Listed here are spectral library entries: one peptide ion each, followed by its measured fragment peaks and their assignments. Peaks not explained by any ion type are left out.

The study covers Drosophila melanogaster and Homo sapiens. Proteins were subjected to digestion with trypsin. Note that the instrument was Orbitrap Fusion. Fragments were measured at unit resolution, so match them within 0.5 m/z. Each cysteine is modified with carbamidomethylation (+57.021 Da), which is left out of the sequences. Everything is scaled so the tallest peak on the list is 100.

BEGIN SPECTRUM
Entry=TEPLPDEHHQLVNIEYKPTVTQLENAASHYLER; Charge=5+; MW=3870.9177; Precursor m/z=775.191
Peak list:
136.09(13) = immonium Y
175.13(8) = y1
203.11(50) = a2
231.12(30) = b2
438.30(6) = y7^2+
580.22(7) = y4
717.29(7) = y5
766.47(10) = y13^2+
804.24(12) = y6
858.92(100) = y22^3+
875.37(11) = y7
897.00(8) = y23^3+
915.05(43) = y16^2+
946.41(9) = y8
979.02(7) = y17^2+
985.40(9) = y25^3+
1060.43(15) = y9
1061.48(10) = y9 isotope
1144.80(16) = y29^3+
END SPECTRUM
Certainty: very strong